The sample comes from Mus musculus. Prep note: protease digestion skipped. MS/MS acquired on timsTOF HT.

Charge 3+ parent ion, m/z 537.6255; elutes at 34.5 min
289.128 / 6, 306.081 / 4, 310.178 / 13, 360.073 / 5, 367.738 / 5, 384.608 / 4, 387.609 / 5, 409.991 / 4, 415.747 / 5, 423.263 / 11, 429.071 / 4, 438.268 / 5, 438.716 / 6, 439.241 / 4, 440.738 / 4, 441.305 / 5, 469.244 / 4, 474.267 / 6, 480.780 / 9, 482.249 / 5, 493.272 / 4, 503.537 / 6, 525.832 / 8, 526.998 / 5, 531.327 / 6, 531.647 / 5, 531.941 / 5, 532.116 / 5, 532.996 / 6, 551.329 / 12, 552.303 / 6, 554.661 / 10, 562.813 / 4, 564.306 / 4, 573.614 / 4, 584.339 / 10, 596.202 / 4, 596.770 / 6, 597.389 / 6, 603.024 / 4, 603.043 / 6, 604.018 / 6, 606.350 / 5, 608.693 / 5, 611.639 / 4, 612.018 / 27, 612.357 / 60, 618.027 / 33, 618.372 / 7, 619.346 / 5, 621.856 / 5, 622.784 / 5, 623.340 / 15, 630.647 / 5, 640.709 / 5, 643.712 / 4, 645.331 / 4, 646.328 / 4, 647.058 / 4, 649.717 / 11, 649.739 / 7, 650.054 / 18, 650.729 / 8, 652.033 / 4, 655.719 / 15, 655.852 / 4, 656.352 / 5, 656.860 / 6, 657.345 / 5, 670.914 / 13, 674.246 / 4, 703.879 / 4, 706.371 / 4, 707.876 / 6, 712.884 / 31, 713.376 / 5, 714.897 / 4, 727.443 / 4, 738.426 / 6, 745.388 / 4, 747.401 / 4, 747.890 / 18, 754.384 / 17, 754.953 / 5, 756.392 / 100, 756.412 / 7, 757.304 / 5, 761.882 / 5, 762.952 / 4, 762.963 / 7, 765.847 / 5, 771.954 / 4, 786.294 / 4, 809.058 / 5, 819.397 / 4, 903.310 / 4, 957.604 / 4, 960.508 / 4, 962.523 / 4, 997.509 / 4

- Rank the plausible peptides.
  VSNSVKEIMAEIYK
Conf.: near certain
Other candidates: none

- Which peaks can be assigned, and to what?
  310.178 y_2, 423.263 y_3, 469.244 b_5-18, 531.941 parent-17^3, 552.303 y_4, 562.813 y_9^2, 623.340 y_5, 655.852 y_11^2, 656.352 y_11^2 M+1, 656.860 y_11^2 M+2, 703.879 y_12-18^2, 712.884 y_12^2, 747.401 y_13-18^2, 747.890 y_13-17^2, 754.384 y_6, 756.392 y_13^2

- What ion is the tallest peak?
  m/z 756.392 is y_13^2: the last 13 residues (SNSVKEIMAEIYK), charge 2+.